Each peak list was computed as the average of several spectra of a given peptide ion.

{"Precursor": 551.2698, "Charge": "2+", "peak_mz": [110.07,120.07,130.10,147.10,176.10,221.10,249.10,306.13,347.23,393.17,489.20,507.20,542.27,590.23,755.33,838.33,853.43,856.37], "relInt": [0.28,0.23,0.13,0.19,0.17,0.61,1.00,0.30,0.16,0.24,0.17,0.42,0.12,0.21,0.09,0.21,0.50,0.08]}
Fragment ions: 347.23 -> y3 +TVK | 853.43 -> y8 | 249.10 -> b2 +Q(pyro)H | 507.20 -> b5 +GSN | 755.33 -> b7 +TF | 856.37 -> b8 +T | 489.20 -> b5-H2O | 590.23 -> b6-H2O | 221.10 -> a2 | 542.27 -> p-H2O++
Likeliest peptide: Q(pyro)HGSNTFTVK
Posterior probability: 0.99
Modified residues: cyclisation to pyroglutamate on Q1
Elemental formula: C48H72N14O16
Organism: Rattus norvegicus

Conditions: This one is from Rattus norvegicus. Tandem mass spectra were obtained by CID.